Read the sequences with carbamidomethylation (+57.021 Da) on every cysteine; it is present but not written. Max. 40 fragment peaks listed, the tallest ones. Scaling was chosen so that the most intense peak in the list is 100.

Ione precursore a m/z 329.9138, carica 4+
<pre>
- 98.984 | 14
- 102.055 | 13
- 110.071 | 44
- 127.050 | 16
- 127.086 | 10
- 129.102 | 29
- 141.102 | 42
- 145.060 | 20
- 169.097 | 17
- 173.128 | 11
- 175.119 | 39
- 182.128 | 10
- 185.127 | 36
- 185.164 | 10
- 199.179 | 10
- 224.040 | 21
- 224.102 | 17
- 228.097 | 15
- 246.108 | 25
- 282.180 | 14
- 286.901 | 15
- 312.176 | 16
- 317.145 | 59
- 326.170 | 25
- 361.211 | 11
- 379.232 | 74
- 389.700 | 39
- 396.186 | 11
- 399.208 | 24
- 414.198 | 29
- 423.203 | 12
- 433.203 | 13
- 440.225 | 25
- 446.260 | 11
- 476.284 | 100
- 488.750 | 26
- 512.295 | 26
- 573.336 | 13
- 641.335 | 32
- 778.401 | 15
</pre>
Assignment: DGPAPTHELSHR - confident
Mods: none | Elemental formula: C55H85N19O19 | Calculated mass: 1315.6269 Da | Precursor mass error: -0.6 ppm | Explained intensity: 36% | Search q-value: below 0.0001 | From protein: Coiled-coil domain-containing protein 9 (Ccdc9, Q8VC31)
Annotation:
* 110.07 = imm H
* 389.70 = y6 2+
* 175.12 = y1
* 641.34 = y5
* 488.75 = y8 2+
* 512.30 = y4
* 326.17 = y8 3+
* 440.23 = y7 2+
* 399.21 = y3
* 145.06 = a2
* 312.18 = y2
* 778.40 = y6
* 286.90 = y10 4+
* 102.06 = imm E

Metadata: The sample was sourced from Mus musculus. Anti-Anks3 immunoprecipitation with Protein G magnetic beads; SDS-PAGE, 75 kDa band excised, in-gel reduction, alkylation and trypsin digestion; nanoACQUITY C18 nanoLC, Orbitrap HCD MS/MS, label-free quantitation, triplicate injections. The sample: strain: Pkd1 flox/flox; Pax8rtTA; TetOCre; material: primary kidney cell culture; extract: anti-Anks3 immunoprecipitate, 75 kDa gel band. The proteins had been digested by trypsin. Note that the instrument was Q Exactive Plus.